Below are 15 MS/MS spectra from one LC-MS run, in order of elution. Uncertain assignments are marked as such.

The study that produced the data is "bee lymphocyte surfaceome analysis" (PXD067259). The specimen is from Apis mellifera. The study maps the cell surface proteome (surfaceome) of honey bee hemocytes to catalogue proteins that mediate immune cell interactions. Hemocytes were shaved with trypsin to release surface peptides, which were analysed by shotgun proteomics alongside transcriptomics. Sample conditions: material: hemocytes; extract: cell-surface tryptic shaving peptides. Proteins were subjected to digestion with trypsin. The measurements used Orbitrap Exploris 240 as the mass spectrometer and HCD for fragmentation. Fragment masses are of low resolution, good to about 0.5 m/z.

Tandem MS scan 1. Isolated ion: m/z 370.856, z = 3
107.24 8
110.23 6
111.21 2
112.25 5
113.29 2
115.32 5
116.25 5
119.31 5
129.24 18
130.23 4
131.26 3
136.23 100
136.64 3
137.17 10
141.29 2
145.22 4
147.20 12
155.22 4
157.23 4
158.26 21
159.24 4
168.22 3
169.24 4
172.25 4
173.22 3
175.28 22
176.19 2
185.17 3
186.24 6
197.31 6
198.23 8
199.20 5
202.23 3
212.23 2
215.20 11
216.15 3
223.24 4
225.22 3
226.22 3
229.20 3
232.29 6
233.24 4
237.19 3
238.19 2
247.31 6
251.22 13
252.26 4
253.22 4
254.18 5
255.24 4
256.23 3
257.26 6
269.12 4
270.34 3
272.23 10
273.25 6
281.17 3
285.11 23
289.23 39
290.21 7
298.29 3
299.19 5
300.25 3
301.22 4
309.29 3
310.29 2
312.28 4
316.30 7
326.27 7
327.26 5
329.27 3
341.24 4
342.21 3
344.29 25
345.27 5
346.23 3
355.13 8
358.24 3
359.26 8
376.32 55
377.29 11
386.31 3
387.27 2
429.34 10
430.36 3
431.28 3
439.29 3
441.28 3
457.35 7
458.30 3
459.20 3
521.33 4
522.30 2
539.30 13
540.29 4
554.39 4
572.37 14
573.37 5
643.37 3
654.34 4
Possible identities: {"KGSAIDYSGGR": "99%"}
Peaks accounted for: 175.28 -> y1, 232.29 -> y2, 289.23 -> y3, 376.32 -> y4, 539.30 -> y5, 654.34 -> y6, 186.24 -> b2, 344.29 -> b4, 457.35 -> b5, 572.37 -> b6, 215.20 -> y2-NH3, 272.23 -> y3-NH3, 136.23 -> imm Y, 377.29 -> y4 isotope, 458.30 -> b5 isotope, 540.29 -> y5 isotope, 573.37 -> b6 isotope

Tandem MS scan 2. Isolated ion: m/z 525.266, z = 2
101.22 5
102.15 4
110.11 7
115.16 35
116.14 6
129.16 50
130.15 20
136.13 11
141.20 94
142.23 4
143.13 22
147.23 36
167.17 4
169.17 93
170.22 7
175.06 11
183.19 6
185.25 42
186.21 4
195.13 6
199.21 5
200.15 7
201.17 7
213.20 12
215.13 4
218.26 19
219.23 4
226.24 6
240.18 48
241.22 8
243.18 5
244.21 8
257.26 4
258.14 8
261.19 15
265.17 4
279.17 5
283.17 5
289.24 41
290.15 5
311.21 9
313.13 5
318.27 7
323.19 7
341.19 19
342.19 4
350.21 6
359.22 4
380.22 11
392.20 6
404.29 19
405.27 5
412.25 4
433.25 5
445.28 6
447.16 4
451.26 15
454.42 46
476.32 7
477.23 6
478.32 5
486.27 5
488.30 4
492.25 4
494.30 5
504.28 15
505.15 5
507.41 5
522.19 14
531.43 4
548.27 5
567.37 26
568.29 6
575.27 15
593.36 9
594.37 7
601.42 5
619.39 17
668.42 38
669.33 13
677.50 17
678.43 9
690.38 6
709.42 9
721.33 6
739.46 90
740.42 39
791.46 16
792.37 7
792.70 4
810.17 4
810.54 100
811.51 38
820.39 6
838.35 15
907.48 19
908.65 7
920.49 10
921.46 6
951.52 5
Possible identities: {"AAPAATYDAAK": "99%"}
Peaks accounted for: 147.23 -> y1, 218.26 -> y2, 289.24 -> y3, 404.29 -> y4, 567.37 -> y5, 668.42 -> y6, 739.46 -> y7, 810.54 -> y8, 907.48 -> y9, 454.42 -> y9++, 143.13 -> b2, 240.18 -> b3, 311.21 -> b4, 129.16 -> y1-H2O, 201.17 -> y2-NH3, 115.16 -> a2, 283.17 -> a4, 136.13 -> imm Y, 405.27 -> y4 isotope, 568.29 -> y5 isotope, 669.33 -> y6 isotope, 740.42 -> y7 isotope, 811.51 -> y8 isotope, 908.65 -> y9 isotope

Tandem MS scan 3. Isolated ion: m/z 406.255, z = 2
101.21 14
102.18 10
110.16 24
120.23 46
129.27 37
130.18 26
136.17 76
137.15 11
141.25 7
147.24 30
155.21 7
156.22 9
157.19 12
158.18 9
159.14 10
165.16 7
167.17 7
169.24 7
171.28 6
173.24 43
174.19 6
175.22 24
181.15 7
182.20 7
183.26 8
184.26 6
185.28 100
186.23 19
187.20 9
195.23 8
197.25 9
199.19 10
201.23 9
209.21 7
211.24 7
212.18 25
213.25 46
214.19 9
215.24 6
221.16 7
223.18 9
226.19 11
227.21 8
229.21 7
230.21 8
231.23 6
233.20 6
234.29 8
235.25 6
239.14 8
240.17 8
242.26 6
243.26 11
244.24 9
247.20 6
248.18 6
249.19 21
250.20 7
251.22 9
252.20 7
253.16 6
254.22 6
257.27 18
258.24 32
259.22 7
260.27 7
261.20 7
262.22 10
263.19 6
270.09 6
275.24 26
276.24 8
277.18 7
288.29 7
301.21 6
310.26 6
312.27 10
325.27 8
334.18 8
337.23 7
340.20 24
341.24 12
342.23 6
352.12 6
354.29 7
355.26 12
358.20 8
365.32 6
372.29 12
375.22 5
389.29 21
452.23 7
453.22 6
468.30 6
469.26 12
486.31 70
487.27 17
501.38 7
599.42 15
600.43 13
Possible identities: {"IVIPNQK": "99%"}
Peaks accounted for: 147.24 -> y1, 275.24 -> y2, 389.29 -> y3, 486.31 -> y4, 599.42 -> y5, 213.25 -> b2, 257.27 -> y2-H2O, 258.24 -> y2-NH3, 372.29 -> y3-NH3, 469.26 -> y4-NH3, 195.23 -> b2-H2O, 185.28 -> a2, 487.27 -> y4 isotope

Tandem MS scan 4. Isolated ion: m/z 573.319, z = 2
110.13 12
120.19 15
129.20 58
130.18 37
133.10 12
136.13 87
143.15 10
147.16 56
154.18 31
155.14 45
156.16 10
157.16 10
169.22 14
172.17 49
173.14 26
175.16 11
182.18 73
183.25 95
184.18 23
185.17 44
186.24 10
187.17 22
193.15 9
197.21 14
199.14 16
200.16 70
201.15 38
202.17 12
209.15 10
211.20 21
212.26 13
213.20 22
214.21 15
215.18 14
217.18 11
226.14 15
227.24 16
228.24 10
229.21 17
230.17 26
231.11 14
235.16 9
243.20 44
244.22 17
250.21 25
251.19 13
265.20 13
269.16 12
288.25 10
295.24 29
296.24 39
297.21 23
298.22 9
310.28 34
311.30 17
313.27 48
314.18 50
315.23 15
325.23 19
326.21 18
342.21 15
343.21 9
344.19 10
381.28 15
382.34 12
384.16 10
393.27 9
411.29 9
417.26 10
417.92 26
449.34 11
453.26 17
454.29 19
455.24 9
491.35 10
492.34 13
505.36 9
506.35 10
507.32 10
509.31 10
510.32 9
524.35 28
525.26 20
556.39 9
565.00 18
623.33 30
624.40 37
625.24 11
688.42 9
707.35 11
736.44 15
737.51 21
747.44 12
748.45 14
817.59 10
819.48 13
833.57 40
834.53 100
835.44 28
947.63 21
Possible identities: {"QALPINQAYK": "99%"}
Peaks accounted for: 147.16 -> y1, 310.28 -> y2, 381.28 -> y3, 509.31 -> y4, 623.33 -> y5, 736.44 -> y6, 833.57 -> y7, 200.16 -> b2, 313.27 -> b3, 129.20 -> y1-H2O, 491.35 -> y4-H2O, 492.34 -> y4-NH3, 182.18 -> b2-H2O, 295.24 -> b3-H2O, 296.24 -> b3-NH3, 393.27 -> b4-NH3, 505.36 -> b5-H2O, 506.35 -> b5-NH3, 747.44 -> b7-H2O, 748.45 -> b7-NH3, 819.48 -> b8-NH3, 172.17 -> a2, 136.13 -> imm Y

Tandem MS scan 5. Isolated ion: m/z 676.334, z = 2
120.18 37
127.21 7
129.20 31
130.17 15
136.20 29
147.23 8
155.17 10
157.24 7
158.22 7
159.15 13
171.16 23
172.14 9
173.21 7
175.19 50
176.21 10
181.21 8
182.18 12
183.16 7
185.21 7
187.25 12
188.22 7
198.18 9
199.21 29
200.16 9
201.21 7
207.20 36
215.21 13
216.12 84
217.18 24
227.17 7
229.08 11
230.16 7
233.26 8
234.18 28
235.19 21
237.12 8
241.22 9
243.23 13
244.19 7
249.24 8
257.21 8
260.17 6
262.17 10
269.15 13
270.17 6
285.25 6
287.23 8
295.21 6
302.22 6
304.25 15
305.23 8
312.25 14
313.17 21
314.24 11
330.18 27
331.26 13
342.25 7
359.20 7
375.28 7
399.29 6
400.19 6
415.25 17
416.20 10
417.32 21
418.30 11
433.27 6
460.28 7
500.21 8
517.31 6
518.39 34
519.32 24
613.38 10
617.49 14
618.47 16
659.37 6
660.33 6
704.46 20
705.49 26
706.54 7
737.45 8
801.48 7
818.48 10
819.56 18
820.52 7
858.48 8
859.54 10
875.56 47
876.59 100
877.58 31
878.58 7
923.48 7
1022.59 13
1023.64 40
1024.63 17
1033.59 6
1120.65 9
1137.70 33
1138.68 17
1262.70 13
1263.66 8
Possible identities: {"TNNFGNSVTLER": "99%"}
Peaks accounted for: 175.19 -> y1, 304.25 -> y2, 417.32 -> y3, 518.39 -> y4, 617.49 -> y5, 704.46 -> y6, 818.48 -> y7, 875.56 -> y8, 1022.59 -> y9, 216.12 -> b2, 330.18 -> b3, 157.24 -> y1-H2O, 287.23 -> y2-NH3, 399.29 -> y3-H2O, 801.48 -> y7-NH3, 858.48 -> y8-NH3, 198.18 -> b2-H2O, 199.21 -> b2-NH3, 312.25 -> b3-H2O, 313.17 -> b3-NH3, 460.28 -> b4-NH3, 517.31 -> b5-NH3, 302.22 -> a3, 120.18 -> imm F

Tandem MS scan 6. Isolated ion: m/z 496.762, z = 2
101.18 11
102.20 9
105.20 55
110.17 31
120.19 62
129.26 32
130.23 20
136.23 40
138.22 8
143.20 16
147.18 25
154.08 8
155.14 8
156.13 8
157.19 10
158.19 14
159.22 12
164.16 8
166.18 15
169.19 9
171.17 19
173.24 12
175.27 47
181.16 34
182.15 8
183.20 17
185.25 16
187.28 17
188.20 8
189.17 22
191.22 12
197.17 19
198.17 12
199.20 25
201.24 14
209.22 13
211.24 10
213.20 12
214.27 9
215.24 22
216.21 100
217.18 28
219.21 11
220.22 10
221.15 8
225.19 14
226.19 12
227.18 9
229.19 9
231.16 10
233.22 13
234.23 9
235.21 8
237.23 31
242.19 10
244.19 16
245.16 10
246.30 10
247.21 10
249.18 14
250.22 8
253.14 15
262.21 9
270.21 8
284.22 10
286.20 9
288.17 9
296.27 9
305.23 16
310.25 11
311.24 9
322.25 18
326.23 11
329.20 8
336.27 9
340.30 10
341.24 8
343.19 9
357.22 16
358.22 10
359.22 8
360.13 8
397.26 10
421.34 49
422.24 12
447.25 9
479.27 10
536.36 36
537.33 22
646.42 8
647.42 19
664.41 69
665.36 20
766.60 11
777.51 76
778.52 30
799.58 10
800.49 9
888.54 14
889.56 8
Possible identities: {"SQIQDVFR": "99%"}
Peaks accounted for: 175.27 -> y1, 322.25 -> y2, 421.34 -> y3, 536.36 -> y4, 664.41 -> y5, 777.51 -> y6, 216.21 -> b2, 329.20 -> b3, 157.19 -> y1-H2O, 158.19 -> y1-NH3, 305.23 -> y2-NH3, 646.42 -> y5-H2O, 647.42 -> y5-NH3, 888.54 -> y7-NH3, 199.20 -> b2-NH3, 120.19 -> imm F, 422.24 -> y3 isotope, 665.36 -> y5 isotope, 778.52 -> y6 isotope, 889.56 -> y7-NH3 isotope

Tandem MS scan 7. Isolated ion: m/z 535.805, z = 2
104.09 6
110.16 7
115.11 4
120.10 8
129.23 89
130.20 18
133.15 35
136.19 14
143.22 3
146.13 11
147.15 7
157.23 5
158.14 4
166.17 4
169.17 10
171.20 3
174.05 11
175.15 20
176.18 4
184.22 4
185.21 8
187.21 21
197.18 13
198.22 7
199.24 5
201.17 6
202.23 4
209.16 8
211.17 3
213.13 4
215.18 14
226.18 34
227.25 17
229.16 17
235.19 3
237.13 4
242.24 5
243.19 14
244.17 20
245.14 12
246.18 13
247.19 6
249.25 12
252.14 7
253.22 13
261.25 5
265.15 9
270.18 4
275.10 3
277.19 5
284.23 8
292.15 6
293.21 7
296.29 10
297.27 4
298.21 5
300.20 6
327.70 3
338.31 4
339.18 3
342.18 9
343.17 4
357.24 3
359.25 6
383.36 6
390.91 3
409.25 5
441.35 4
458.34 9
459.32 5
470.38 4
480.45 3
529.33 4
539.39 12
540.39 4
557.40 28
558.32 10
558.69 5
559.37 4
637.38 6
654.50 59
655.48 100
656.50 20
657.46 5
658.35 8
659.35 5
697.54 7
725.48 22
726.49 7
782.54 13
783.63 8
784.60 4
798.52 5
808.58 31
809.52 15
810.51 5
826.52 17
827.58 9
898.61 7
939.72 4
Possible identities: {"(+42.01)-MDKPVVLAR": "80%", "MDK(+42.01)PVVLAR": "20%"}
Positional isomers that this scan does not fully resolve.
Peaks accounted for under the best match: 175.15 -> y1, 246.18 -> y2, 359.25 -> y3, 458.34 -> y4, 557.40 -> y5, 654.50 -> y6, 782.54 -> y7, 174.05 -> b1, 229.16 -> y2-NH3, 441.35 -> y4-NH3, 539.39 -> y5-H2O, 637.38 -> y6-NH3, 146.13 -> a1, 104.09 -> imm M, 558.32 -> y5 isotope, 783.63 -> y7 isotope

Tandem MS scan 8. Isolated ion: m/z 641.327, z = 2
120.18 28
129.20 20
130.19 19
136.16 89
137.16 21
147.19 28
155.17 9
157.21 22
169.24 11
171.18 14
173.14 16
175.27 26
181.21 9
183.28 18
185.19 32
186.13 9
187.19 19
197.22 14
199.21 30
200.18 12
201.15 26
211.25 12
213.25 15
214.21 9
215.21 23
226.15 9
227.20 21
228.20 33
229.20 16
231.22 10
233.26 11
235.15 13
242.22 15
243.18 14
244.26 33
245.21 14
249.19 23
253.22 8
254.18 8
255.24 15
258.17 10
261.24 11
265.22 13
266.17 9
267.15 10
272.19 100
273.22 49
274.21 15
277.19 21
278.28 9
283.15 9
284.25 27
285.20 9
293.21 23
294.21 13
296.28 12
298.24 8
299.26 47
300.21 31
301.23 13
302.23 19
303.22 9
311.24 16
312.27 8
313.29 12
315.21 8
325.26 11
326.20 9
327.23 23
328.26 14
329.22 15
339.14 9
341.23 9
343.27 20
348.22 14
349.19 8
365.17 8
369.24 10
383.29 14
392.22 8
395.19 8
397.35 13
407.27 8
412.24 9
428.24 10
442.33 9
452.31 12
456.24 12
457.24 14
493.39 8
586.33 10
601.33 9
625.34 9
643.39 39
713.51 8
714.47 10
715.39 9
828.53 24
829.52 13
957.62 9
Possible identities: {"YYEIIVNDPR": "98%"}
Peaks accounted for: 175.27 -> y1, 272.19 -> y2, 713.51 -> y6, 327.23 -> b2, 456.24 -> b3, 157.21 -> y1-H2O, 299.26 -> a2, 428.24 -> a3

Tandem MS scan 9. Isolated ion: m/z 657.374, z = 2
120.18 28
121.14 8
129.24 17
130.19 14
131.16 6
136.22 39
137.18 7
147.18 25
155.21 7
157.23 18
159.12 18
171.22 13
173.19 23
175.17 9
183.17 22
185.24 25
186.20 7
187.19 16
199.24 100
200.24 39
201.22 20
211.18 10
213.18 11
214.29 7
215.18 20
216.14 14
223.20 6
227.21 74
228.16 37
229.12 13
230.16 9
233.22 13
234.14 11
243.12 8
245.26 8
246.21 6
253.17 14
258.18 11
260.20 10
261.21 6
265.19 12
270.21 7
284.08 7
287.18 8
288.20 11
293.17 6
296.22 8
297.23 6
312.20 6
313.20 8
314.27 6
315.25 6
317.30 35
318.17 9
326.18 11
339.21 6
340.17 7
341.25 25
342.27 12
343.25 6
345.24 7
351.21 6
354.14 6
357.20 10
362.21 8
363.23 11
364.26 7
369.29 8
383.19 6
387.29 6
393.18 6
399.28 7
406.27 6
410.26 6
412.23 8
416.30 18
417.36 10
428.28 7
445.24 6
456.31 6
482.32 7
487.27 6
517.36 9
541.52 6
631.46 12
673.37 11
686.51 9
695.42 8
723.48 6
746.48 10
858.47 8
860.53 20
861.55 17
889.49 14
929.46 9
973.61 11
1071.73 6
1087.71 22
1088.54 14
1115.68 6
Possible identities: {"ILNLNDNTVGLK": "99%"}
Peaks accounted for: 147.18 -> y1, 260.20 -> y2, 317.30 -> y3, 416.30 -> y4, 517.36 -> y5, 631.46 -> y6, 746.48 -> y7, 860.53 -> y8, 973.61 -> y9, 1087.71 -> y10, 227.21 -> b2, 341.25 -> b3, 129.24 -> y1-H2O, 399.28 -> y4-NH3, 199.24 -> a2, 313.20 -> a3, 1088.54 -> y10 isotope

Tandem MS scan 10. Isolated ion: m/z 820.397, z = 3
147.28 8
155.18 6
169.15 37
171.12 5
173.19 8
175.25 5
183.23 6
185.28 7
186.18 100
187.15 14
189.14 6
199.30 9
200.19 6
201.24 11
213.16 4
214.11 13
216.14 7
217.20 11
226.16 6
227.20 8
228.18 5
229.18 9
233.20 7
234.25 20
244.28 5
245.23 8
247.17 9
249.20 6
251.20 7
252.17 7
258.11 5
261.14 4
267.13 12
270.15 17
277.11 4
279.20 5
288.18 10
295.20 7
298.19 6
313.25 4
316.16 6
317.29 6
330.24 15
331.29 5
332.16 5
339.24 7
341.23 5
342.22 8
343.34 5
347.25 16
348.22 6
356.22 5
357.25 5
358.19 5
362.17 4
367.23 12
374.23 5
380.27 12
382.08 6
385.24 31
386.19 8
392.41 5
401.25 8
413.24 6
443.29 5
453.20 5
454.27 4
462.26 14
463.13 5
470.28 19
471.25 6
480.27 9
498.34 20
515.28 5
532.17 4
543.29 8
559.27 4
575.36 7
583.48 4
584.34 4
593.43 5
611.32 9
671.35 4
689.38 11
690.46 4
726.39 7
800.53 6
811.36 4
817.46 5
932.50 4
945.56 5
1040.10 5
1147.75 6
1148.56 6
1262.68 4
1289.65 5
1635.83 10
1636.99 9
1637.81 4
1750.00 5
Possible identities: {"NVPATDLIDEEDSDKQNLDLSK": "99%"}
Peaks accounted for: 234.25 -> y2, 347.25 -> y3, 462.26 -> y4, 575.36 -> y5, 288.18 -> y5++, 689.38 -> y6, 817.46 -> y7, 945.56 -> y8, 1147.75 -> y10, 1262.68 -> y11, 1635.83 -> y14, 214.11 -> b2, 470.28 -> b9++, 216.14 -> y2-H2O, 217.20 -> y2-NH3, 330.24 -> y3-NH3, 671.35 -> y6-H2O, 186.18 -> a2, 147.28 -> y1 or b3-H2O++, 463.13 -> y4 isotope, 690.46 -> y6 isotope, 1636.99 -> y14 isotope

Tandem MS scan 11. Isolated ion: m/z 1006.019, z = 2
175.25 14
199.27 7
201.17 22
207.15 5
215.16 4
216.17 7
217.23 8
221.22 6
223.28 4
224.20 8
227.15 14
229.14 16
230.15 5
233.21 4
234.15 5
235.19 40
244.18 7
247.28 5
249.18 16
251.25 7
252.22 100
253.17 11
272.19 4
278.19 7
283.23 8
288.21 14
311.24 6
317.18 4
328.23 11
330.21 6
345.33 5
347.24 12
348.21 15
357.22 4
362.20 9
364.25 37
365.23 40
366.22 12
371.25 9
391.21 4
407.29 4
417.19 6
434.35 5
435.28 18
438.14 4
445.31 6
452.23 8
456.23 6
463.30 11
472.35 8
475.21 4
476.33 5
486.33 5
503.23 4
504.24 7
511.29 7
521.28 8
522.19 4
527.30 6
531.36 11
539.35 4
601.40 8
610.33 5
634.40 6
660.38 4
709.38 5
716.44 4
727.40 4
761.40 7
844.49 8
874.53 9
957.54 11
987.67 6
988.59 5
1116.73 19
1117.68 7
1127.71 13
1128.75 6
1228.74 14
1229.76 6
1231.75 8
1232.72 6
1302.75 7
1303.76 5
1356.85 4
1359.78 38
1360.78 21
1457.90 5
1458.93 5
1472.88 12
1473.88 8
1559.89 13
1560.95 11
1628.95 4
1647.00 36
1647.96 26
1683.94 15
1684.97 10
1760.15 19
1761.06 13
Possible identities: {"DIVPETQTGLIQDETPVR": "90%"}
Peaks accounted for: 175.25 -> y1, 371.25 -> y3, 472.35 -> y4, 601.40 -> y5, 716.44 -> y6, 844.49 -> y7, 957.54 -> y8, 1127.71 -> y10, 1228.74 -> y11, 1356.85 -> y12, 1457.90 -> y13, 1683.94 -> y15, 229.14 -> b2, 328.23 -> b3, 311.24 -> b3-NH3, 407.29 -> b4-H2O, 201.17 -> a2, 1128.75 -> y10 isotope, 1229.76 -> y11 isotope, 1458.93 -> y13 isotope, 1684.97 -> y15 isotope

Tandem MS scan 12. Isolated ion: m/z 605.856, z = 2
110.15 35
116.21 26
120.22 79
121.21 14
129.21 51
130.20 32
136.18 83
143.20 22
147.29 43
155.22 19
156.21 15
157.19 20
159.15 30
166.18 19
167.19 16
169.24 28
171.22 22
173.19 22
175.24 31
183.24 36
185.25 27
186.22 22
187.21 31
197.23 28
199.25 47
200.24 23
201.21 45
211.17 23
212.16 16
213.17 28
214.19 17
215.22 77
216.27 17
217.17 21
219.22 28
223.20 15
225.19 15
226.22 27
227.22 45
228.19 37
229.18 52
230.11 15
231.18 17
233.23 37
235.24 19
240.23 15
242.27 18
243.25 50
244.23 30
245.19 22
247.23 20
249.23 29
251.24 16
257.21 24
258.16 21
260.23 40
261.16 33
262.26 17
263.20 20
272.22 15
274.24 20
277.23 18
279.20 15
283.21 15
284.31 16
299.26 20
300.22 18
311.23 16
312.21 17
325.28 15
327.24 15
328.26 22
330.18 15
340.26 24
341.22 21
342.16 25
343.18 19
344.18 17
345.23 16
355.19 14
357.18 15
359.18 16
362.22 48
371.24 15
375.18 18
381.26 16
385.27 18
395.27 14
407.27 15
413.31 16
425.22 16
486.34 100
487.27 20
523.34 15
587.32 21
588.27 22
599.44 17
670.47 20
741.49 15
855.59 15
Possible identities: {"ELLNAAIPELK": "99%"}
Peaks accounted for: 147.29 -> y1, 260.23 -> y2, 486.34 -> y4, 599.44 -> y5, 670.47 -> y6, 741.49 -> y7, 855.59 -> y8, 243.25 -> b2, 129.21 -> y1-H2O, 242.27 -> y2-H2O, 225.19 -> b2-H2O, 523.34 -> b5-H2O, 215.22 -> a2, 328.26 -> a3, 487.27 -> y4 isotope

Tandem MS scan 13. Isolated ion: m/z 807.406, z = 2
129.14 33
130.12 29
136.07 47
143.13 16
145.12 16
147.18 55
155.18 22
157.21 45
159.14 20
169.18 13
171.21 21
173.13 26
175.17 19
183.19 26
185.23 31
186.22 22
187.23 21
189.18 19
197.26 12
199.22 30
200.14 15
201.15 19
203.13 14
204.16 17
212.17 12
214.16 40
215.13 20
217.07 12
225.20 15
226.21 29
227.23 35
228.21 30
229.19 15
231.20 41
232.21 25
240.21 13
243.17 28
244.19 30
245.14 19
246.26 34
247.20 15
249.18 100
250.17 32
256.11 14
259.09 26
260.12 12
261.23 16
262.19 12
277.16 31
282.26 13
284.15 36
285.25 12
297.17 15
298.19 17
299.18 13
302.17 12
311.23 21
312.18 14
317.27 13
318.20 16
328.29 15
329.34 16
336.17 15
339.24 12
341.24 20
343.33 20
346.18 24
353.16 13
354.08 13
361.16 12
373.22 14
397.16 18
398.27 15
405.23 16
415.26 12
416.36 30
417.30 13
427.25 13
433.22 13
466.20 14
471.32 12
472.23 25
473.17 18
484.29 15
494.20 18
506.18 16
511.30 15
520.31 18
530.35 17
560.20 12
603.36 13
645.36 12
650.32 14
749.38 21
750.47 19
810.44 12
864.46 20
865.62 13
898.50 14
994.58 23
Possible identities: {"EFSGSLEDGYLAVVK": "90%"}
Peaks accounted for: 147.18 -> y1, 246.26 -> y2, 416.36 -> y4, 749.38 -> y7, 864.46 -> y8, 277.16 -> b2, 129.14 -> y1-H2O, 259.09 -> b2-H2O, 346.18 -> b3-H2O, 603.36 -> b6-H2O, 249.18 -> a2, 336.17 -> a3, 136.07 -> imm Y, 865.62 -> y8 isotope

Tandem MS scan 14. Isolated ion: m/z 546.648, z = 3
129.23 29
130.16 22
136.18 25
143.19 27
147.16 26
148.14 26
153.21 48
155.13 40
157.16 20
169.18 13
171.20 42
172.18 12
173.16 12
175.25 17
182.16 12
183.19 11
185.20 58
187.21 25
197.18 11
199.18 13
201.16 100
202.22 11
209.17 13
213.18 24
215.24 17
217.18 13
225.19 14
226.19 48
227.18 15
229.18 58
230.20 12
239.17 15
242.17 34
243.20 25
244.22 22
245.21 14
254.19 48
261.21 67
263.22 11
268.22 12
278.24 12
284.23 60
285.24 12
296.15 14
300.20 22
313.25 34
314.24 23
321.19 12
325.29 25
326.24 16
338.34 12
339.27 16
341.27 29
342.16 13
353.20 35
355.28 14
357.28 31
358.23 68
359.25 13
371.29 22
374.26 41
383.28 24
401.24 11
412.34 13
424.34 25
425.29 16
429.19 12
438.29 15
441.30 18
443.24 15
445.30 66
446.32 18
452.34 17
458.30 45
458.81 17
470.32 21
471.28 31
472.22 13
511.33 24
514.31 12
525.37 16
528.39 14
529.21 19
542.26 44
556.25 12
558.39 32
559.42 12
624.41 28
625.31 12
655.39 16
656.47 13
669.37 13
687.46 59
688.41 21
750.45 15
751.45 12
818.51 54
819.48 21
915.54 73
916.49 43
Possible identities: {"VAIVSPGVPMEIALNK": "99%"}
Peaks accounted for: 147.16 -> y1, 261.21 -> y2, 374.26 -> y3, 445.30 -> y4, 558.39 -> y5, 687.46 -> y6, 818.51 -> y7, 915.54 -> y8, 458.30 -> y8++, 171.20 -> b2, 284.23 -> b3, 383.28 -> b4, 470.32 -> b5, 624.41 -> b7, 452.34 -> b5-H2O, 143.19 -> a2, 446.32 -> y4 isotope, 559.42 -> y5 isotope, 625.31 -> b7 isotope, 688.41 -> y6 isotope, 819.48 -> y7 isotope, 916.49 -> y8 isotope

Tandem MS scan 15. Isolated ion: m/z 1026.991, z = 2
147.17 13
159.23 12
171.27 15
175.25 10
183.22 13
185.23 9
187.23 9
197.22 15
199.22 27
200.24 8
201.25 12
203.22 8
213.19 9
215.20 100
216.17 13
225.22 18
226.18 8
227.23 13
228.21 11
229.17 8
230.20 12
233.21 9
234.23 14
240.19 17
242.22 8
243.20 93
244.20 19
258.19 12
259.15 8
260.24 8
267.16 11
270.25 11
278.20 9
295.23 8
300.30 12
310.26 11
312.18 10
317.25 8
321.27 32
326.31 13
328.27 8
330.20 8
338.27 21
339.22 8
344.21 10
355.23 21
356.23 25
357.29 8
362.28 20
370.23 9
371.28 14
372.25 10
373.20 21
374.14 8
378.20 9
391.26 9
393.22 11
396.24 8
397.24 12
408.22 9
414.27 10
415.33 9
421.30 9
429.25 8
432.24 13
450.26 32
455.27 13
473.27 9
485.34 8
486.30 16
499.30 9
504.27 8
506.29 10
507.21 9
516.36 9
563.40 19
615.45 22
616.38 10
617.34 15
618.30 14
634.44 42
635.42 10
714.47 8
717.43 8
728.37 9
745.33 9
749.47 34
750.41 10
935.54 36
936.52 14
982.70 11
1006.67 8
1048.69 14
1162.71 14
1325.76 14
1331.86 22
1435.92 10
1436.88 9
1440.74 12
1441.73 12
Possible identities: {"EIIEQDYNLWDALESSK": "99%"}
Peaks accounted for: 147.17 -> y1, 234.23 -> y2, 321.27 -> y3, 450.26 -> y4, 563.40 -> y5, 634.44 -> y6, 749.47 -> y7, 935.54 -> y8, 1048.69 -> y9, 1162.71 -> y10, 1325.76 -> y11, 1440.74 -> y12, 243.20 -> b2, 356.23 -> b3, 485.34 -> b4, 728.37 -> b6, 432.24 -> y4-H2O, 225.22 -> b2-H2O, 338.27 -> b3-H2O, 215.20 -> a2, 328.27 -> a3, 159.23 -> imm W, 357.29 -> b3 isotope, 635.42 -> y6 isotope, 750.41 -> y7 isotope, 936.52 -> y8 isotope, 1441.73 -> y12 isotope